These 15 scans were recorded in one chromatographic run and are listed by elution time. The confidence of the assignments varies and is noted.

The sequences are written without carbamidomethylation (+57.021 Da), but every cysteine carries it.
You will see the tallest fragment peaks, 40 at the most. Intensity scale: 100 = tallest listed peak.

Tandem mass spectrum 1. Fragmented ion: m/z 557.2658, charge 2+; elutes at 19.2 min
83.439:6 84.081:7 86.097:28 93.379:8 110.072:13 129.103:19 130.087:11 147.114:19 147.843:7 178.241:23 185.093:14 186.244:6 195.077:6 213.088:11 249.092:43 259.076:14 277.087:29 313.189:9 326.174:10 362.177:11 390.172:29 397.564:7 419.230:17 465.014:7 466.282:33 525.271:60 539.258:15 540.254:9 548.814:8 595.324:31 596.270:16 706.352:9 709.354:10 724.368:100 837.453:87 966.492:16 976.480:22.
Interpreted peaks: nothing assigned
Rank 1: not identified
Precursor neutral mass: 1112.517 Da

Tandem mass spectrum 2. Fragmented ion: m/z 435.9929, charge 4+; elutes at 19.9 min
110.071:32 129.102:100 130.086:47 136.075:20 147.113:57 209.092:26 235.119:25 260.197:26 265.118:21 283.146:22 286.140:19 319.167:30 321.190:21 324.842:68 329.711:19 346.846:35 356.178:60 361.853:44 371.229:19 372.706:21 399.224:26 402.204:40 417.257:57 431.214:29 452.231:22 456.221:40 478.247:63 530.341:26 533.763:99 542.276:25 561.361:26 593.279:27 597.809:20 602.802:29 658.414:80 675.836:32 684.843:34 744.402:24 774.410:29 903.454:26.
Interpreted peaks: 147.113 [y1 +K] | 260.197 [y2 +I] | 561.361 [y5 +STI] | 658.414 [y6 +P] | 329.711 [y6²⁺] | 456.221 [b3 +(ac)-RQE] | 593.279 [b4 +H] | 478.247 [b7²⁺ +KPH] | 319.167 [b7³⁺] | 542.276 [b8²⁺ +Q] | 361.853 [b8³⁺] | 684.843 [b11²⁺ +PST] | 129.102 [y1-H2O] | 130.086 [y1-NH3] | 533.763 [b8-NH3²⁺] | 675.836 [b11-H2O²⁺] | 235.119 [int. PH] | 286.140 [int. PST] | 399.224 [int. PSTI] | 110.071 [imm H]
Rank 1: (ac)-RQEHKPHQPSTIIK (confidence 80%); or another sequence or form (confidence 20%)
Precursor neutral mass: 1739.942 Da

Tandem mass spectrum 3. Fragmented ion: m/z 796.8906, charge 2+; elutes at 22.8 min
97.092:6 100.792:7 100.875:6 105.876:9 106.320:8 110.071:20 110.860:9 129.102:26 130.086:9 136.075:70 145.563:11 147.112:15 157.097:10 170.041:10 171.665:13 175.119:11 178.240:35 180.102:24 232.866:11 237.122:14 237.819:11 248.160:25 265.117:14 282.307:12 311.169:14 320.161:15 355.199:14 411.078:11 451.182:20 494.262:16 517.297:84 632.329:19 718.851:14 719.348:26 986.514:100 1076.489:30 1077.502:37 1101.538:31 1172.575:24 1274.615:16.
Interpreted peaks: 147.112 [y1 +K] | 248.160 [y2 +T] | 517.297 [y5 +PTA] | 632.329 [y6 +D] | 986.514 [y9 +PEK] | 1101.538 [y10 +D] | 1172.575 [y11 +A] | 718.851 [y13²⁺ +YT] | 157.097 [b2 +GV] | 320.161 [b3 +Y] | 1076.489 [b10] | 130.086 [y1-NH3] | 129.102 [a2] | 237.122 [int. YT-CO] | 265.117 [int. YT] | 355.199 [int. PEK] | 451.182 [int. YTAD] | 136.075 [imm Y]
Rank 1: GVYTADPEKDPTATK (confidence 99%)
Mods: none
Precursor mass error: -4.0 ppm
Matched intensity: 62%
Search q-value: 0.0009
Organism: Prevotella intermedia
Precursor neutral mass: 1591.767 Da
Residues the ladder does not order: G1-V2, P7-K9, P11-A13

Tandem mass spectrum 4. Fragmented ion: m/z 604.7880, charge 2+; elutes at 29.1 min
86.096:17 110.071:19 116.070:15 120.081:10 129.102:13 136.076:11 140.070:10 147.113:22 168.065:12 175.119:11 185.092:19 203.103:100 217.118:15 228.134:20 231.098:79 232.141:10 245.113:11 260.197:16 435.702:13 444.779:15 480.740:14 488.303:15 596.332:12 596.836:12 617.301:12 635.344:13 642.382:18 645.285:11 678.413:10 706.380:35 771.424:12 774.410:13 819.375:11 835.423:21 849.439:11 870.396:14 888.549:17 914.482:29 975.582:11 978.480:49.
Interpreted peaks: 147.113 [y1 +K] | 260.197 [y2 +I] | 488.303 [y4 +DI] | 635.344 [y5 +M(ox)] | 706.380 [y6 +A] | 835.423 [y7 +E] | 978.480 [y8 +E(me)] | 231.098 [b2 +TE] | 129.102 [y1-H2O] | 642.382 [y6-CH4SO] | 771.424 [y7-CH4SO] | 914.482 [y8-CH4SO] | 480.740 [y8-H2O²⁺] | 203.103 [a2] | 86.096 [imm L/I]
Rank 1: TEE(me)EAM(ox)DIIK (confidence 50%); or TEEE(me)AM(ox)DIIK (confidence 35%)
Localization is not certain.
Precursor neutral mass: 1207.561 Da

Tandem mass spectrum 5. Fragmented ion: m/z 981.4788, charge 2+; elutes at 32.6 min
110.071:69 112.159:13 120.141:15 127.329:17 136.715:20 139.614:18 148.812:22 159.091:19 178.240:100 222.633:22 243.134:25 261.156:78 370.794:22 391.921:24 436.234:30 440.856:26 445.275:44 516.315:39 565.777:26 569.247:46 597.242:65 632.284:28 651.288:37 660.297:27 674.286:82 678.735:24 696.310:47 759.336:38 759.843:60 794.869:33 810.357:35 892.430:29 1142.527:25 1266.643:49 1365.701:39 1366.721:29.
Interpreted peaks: 261.156 [y2 +NK] | 445.275 [y4 +AI] | 516.315 [y5 +A] | 1266.643 [y12] | 1365.701 [y13 +V] | 597.242 [b5] | 696.310 [b6 +V] | 810.357 [b7 +N] | 674.286 [b12²⁺] | 759.336 [b14²⁺ +VA] | 794.869 [b15²⁺ +A] | 569.247 [a5] | 110.071 [imm H] | 159.091 [imm W] | 759.843 [b14²⁺ 13C]
Rank 1: GTDWHVNLDN(deam)GHVAAINK (confidence 80%); or another sequence or form (confidence 20%)
Precursor neutral mass: 1960.943 Da

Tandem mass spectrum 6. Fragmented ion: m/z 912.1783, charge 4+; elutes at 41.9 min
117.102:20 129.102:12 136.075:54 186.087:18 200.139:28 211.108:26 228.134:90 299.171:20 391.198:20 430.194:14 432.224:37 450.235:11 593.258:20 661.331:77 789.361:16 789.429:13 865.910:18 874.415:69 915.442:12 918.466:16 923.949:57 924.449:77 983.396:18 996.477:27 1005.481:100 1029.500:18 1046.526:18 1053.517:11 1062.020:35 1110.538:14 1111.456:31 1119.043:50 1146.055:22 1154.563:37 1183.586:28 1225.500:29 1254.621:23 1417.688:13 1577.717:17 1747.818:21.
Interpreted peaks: 450.235 [y3 +W(ox)TK] | 661.331 [y5 +PN] | 789.429 [y6 +K] | 918.466 [y7 +E] | 1046.526 [y8 +Q] | 1183.586 [y9 +H] | 1254.621 [y10 +A] | 1417.688 [y11 +Y] | 1577.717 [y12 +C] | 789.361 [y12²⁺] | 1747.818 [y14 +GL] | 874.415 [y14²⁺] | 923.949 [y15²⁺ +V] | 1005.481 [y16²⁺ +Y] | 1062.020 [y17²⁺ +L] | 1119.043 [y18²⁺ +N] | 1154.563 [y19²⁺ +A] | 228.134 [b2 +VQ] | 430.194 [b4 +SD] | 593.258 [b5 +Y] | 983.396 [b9] | 1111.456 [b11 +AG] | 1225.500 [b12 +N] | 129.102 [y1-H2O] | 432.224 [y3-H2O] | 1029.500 [y8-NH3] | 865.910 [y14-NH3²⁺] | 915.442 [y15-NH3²⁺] | 996.477 [y16-H2O²⁺] | 1053.517 [y17-NH3²⁺] | 1110.538 [y18-NH3²⁺] | 1146.055 [y19-NH3²⁺] | 211.108 [b2-NH3] | 200.139 [a2] | 186.087 [int. AN] | 299.171 [int. NLA] | 391.198 [int. NLY] | 136.075 [imm Y] | 924.449 [y15²⁺ 13C]
Rank 1: VQSDYSSTDAGNLANLYVGLCYAHQEKPNW(ox)TK (confidence 75%); or another sequence or form (confidence 25%)
Precursor neutral mass: 3644.684 Da

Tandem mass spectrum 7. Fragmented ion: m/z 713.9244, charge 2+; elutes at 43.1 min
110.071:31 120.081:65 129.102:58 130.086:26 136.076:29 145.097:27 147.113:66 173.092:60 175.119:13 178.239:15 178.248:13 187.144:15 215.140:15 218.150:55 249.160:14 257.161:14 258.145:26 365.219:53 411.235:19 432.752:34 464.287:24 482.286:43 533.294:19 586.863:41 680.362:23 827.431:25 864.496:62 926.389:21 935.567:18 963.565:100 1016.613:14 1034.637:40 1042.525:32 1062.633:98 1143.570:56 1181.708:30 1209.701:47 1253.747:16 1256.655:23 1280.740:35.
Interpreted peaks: 147.113 [y1 +K] | 218.150 [y2 +A] | 365.219 [y3 +F] | 464.287 [y4 +V] | 1016.613 [y10] | 586.863 [y11²⁺ +R] | 411.235 [b3 +(+26)-LDR] | 864.496 [b8] | 432.752 [b8²⁺] | 963.565 [b9 +V] | 482.286 [b9²⁺] | 1062.633 [b10 +V] | 1209.701 [b11 +F] | 1280.740 [b12 +A] | 129.102 [y1-H2O] | 130.086 [y1-NH3] | 935.567 [a9] | 1034.637 [a10] | 1181.708 [a11] | 258.145 [int. SGL] | 120.081 [imm F]
Rank 1: (+26)-LDRPVSGLVVFAK (confidence 65%); or another sequence or form (confidence 35%)
Precursor neutral mass: 1425.834 Da

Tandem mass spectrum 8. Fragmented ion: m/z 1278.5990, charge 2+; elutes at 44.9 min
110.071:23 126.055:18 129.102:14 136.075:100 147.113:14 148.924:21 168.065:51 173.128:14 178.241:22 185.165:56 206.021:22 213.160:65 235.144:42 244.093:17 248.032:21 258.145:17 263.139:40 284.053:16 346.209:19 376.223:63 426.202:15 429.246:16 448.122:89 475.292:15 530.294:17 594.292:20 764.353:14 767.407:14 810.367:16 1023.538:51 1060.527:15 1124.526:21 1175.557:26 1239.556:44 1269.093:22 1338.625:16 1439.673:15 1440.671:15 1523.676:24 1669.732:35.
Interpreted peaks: 767.407 [y7] | 764.353 [b7-H2O] | 1269.093 [precursor-NH3²⁺] | 110.071 [imm H] | 136.075 [imm Y]
Rank 1: ETIEHTANNDTMTMVVALSYSAR via the M+2 peak (confidence 55%); or another sequence or form (confidence 45%)
Precursor neutral mass: 2555.183 Da (M+2 peak)

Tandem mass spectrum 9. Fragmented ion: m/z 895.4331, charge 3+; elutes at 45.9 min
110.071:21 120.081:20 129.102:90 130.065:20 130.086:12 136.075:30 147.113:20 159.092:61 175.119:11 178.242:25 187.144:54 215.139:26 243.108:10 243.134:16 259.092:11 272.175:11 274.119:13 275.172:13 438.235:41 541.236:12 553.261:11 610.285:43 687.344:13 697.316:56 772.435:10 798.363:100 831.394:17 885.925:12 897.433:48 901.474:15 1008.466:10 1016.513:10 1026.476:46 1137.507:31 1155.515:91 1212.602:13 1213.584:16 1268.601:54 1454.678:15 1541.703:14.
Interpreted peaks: 147.113 [y1 +K] | 275.172 [y2 +Q] | 438.235 [y3 +Y] | 553.261 [y4 +D] | 610.285 [y5 +G] | 697.316 [y6 +S] | 798.363 [y7 +T] | 897.433 [y8 +V] | 1026.476 [y9 +E] | 1155.515 [y10 +E] | 1268.601 [y11 +I] | 1454.678 [y12 +W] | 1541.703 [y13 +S] | 215.139 [b2 +TI] | 772.435 [b6] | 901.474 [b7 +E] | 129.102 [y1-H2O] | 130.086 [y1-NH3] | 1008.466 [y9-H2O] | 1137.507 [y10-H2O] | 1212.602 [b10-H2O] | 1213.584 [b10-NH3] | 885.925 [b14-NH3²⁺] | 187.144 [a2] | 243.108 [int. NQ] | 243.134 [int. LE] | 259.092 [int. EE] | 274.119 [int. SW] | 136.075 [imm Y] | 159.092 [imm W]
Rank 1: TIKW(ox)NLENQSWIEEVTSGDYQK (confidence 60%); or another sequence or form (confidence 40%)
Precursor neutral mass: 2683.277 Da

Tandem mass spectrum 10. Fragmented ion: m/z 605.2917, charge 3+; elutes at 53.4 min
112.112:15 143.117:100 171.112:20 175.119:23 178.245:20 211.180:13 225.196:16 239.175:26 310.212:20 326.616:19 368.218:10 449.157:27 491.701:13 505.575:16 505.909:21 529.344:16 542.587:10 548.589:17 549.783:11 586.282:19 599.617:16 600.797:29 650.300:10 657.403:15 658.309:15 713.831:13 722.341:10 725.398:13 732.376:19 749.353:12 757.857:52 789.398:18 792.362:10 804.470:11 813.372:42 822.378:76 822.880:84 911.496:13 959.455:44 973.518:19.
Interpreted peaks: 175.119 [y1 +R] | 529.344 [y4 +LIQ] | 657.403 [y5 +Q] | 804.470 [y6 +F] | 658.309 [y10²⁺] | 722.341 [y11²⁺ +Q] | 757.857 [y12²⁺ +A] | 505.575 [y12³⁺] | 822.378 [y13²⁺ +E] | 548.589 [y13³⁺] | 586.282 [y14³⁺ +I] | 171.112 [b2 +GI] | 713.831 [y11-NH3²⁺] | 813.372 [y13-H2O²⁺] | 143.117 [a2] | 599.617 [precursor-NH3³⁺] | 505.909 [y12³⁺ 13C] | 822.880 [y13²⁺ 13C]
Rank 1: GIEAQDMNIFQLIQR + a calcium ion in place of two protons (+37.947 Da) (site open) (confidence 90%)
Organism: Prevotella intermedia
Precursor neutral mass: 1812.853 Da

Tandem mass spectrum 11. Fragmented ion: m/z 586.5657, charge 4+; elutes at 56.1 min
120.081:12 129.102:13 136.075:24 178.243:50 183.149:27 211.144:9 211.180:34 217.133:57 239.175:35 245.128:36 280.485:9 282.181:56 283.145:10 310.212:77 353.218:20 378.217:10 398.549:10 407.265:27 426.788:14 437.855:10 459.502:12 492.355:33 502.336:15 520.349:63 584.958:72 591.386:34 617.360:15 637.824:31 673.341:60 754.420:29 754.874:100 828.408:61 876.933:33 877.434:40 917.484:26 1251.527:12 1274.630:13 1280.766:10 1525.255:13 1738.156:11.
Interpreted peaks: 502.336 [y5] | 617.360 [y6 +D] | 754.420 [y7 +H] | 917.484 [y8 +Y] | 1274.630 [y11 +DEL] | 637.824 [y11²⁺] | 673.341 [y12²⁺ +A] | 754.874 [y13²⁺ +Y] | 828.408 [y14²⁺ +F] | 876.933 [y15²⁺ +P] | 584.958 [y15³⁺] | 239.175 [b2 +(+26)-LV] | 310.212 [b3 +A] | 407.265 [b4 +P] | 520.349 [b5 +L] | 591.386 [b6 +A] | 129.102 [y1-H2O] | 211.180 [a2] | 492.355 [a5] | 183.149 [int. PL-CO] | 211.144 [int. PL] | 217.133 [int. PF-CO] | 245.128 [int. PF] | 282.181 [int. APL] | 353.218 [int. APLA] | 120.081 [imm F] | 136.075 [imm Y] | 877.434 [y15²⁺ 13C]
Rank 1: (+26)-LVAPLAPFYADELYHDLGGKK (confidence 85%); or another sequence or form (confidence 15%)
Mods: an acetaldehyde adduct on the N-terminus
Precursor mass error: +1.1 ppm
Matched intensity: 86%
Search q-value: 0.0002
Organism: Prevotella intermedia
Precursor neutral mass: 2342.234 Da
Residues the ladder does not order: L1-V2, D11-L13, L17-K21

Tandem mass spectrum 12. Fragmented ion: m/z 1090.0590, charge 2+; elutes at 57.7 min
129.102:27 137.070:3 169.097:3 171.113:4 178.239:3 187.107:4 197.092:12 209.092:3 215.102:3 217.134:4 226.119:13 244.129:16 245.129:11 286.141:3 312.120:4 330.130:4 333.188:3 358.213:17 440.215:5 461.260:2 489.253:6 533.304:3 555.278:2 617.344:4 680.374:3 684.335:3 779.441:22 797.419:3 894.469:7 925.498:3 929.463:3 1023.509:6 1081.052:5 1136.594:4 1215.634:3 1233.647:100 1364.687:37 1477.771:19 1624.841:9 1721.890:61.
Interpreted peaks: 333.188 [y3 +TGR] | 533.304 [y5 +SI] | 680.374 [y6 +F] | 779.441 [y7 +V] | 894.469 [y8 +D] | 1023.509 [y9 +E] | 1136.594 [y10 +I] | 1233.647 [y11 +P] | 1364.687 [y12 +M] | 1477.771 [y13 +L] | 1624.841 [y14 +F] | 1721.890 [y15 +P] | 925.498 [y16²⁺ +K] | 215.102 [b2 +(ac)-AT] | 330.130 [b3 +D] | 555.278 [b5 +KP] | 1215.634 [y11-H2O] | 197.092 [b2-H2O] | 312.120 [b3-H2O] | 440.215 [b4-H2O] | 684.335 [b6-H2O] | 797.419 [b7-H2O] | 187.107 [a2] | 1081.052 [precursor-H2O²⁺] | 217.134 [int. PF-CO] | 244.129 [int. DK] | 245.129 [int. PF] | 358.213 [int. PFL] | 489.253 [int. PFLM]
Rank 1: (ac)-ATDKPFLMPIEDVFSITGR (confidence 90%)
Mods: acetylation on the N-terminus
Precursor mass error: +0.2 ppm
Matched intensity: 85%
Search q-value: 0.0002
Organism: Prevotella intermedia
Precursor neutral mass: 2178.103 Da
Residues the ladder does not order: A1-T2, S15-I16, T17-R19

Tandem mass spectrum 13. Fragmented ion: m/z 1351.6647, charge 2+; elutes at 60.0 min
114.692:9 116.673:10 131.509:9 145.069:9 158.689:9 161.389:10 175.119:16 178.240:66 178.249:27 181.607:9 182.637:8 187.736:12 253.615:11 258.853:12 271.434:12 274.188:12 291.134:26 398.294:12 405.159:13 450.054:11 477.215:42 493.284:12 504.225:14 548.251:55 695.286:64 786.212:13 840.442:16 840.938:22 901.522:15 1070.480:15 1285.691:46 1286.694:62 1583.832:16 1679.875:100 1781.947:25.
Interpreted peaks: 175.119 [y1 +R] | 274.188 [y2 +V] | 901.522 [y7] | 1285.691 [y11] | 1679.875 [y15] | 840.442 [y15²⁺] | 291.134 [b2 +(+26)-TY] | 477.215 [b3 +W] | 548.251 [b4 +A] | 695.286 [b5 +M(ox)] | 405.159 [int. WAM(ox)] | 504.225 [int. WAM(ox)V] | 840.938 [y15²⁺ 13C] | 1286.694 [y11 13C]
Rank 1: (+26)-TYWAM(ox)VQTPPAEPEGTLTNWLVR (confidence 40%); or another sequence or form (confidence 60%)
Precursor neutral mass: 2701.315 Da

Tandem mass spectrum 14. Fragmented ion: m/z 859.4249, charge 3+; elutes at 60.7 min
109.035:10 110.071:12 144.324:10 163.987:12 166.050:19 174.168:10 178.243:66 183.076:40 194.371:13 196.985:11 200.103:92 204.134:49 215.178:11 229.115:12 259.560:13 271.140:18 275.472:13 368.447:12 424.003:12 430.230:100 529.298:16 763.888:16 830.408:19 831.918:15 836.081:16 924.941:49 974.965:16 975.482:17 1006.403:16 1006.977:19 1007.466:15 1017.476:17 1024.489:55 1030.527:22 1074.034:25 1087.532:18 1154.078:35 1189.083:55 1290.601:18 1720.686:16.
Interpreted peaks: 204.134 [y2 +GK] | 430.230 [y4 +PE] | 529.298 [y5 +V] | 1290.601 [y12] | 1030.527 [y19²⁺] | 1189.083 [y22²⁺ +ADM] | 200.103 [b2 +AQ] | 271.140 [b3 +A] | 1087.532 [y20-NH3²⁺] | 183.076 [b2-NH3]
Rank 1: AQADMTDLLLTIPNIANVDVPEGK with a calcium ion in place of two protons (+37.947 Da); the site is not settled (confidence 40%); or another sequence or form (confidence 60%)
Precursor neutral mass: 2575.253 Da

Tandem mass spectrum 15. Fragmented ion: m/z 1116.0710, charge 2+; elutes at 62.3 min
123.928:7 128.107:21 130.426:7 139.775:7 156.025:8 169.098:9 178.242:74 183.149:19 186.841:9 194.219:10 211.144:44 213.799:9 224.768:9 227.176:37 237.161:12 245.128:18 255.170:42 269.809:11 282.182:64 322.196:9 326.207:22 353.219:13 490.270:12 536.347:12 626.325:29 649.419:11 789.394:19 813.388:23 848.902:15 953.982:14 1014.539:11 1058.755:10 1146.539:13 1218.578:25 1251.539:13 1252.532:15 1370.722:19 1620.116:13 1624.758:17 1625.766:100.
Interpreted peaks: 626.325 [y6] | 789.394 [y7 +Y] | 1146.539 [y10 +DEL] | 1624.758 [y14] | 255.170 [b2 +(fo)-LI] | 326.207 [b3 +A] | 536.347 [b5 +PL] | 237.161 [b2-H2O] | 227.176 [a2] | 282.182 [int. IAP] | 353.219 [int. APLA]
Rank 1: (fo)-LIAPLAPFYADELYHDLGGK (confidence 30%); or another sequence or form (confidence 70%)
Precursor neutral mass: 2230.127 Da

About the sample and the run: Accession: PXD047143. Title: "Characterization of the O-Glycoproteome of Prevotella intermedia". The sample was obtained from Prevotella intermedia ATCC 25611 = DSM 20706. The sample was digested using trypsin. Instrument: Orbitrap Fusion Lumos (fragmentation by HCD).